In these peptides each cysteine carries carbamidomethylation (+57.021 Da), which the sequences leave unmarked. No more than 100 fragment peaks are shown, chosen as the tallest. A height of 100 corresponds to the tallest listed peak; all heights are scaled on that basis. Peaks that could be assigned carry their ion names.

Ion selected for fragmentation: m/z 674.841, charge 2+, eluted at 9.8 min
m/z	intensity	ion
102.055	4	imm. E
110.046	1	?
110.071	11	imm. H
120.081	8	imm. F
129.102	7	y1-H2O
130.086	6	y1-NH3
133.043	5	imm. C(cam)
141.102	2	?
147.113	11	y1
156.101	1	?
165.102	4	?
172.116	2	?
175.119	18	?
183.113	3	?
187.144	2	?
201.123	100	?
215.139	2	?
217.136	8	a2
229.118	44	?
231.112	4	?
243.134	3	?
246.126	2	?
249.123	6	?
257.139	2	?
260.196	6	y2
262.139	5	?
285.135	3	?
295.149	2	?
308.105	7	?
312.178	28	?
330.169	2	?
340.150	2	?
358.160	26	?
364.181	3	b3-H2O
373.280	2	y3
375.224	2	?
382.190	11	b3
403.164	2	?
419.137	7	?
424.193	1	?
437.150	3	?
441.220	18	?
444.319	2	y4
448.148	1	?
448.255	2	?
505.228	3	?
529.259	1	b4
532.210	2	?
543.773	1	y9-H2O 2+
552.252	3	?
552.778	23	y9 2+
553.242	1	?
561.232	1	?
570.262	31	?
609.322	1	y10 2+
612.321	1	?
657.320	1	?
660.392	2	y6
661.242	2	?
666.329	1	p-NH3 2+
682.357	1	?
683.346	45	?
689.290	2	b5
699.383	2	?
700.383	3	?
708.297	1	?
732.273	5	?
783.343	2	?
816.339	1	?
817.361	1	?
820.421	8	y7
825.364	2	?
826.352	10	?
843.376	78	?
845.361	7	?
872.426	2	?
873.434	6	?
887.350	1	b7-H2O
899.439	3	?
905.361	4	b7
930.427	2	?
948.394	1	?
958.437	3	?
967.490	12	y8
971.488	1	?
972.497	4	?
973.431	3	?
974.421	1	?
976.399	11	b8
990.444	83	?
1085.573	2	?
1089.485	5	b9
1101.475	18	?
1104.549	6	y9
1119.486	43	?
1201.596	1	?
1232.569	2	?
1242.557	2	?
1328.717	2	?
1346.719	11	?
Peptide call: MIHFCSEALLK 0.99
PTMs: only the fixed ones
Intensity explained: 19%
Backbone bonds with an ion: 9 of 10
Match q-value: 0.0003
Order not fixed by the main ion series: S6-E7
Another precursor seems to contribute: DLEFCLEEHR, charge 2, m/z 674.30; its peaks: 175.119 y1, 229.118 b2, 312.178 y2, 358.160 b3, 441.220 y3, 505.228 b4, 570.262 y4, 683.346 y5, 843.376 y6, 990.444 y7, 1119.486 y8, 1232.569 y9

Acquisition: Proteolysis was carried out with trypsin. The mass spectrometer used for acquisition was Orbitrap Fusion Lumos.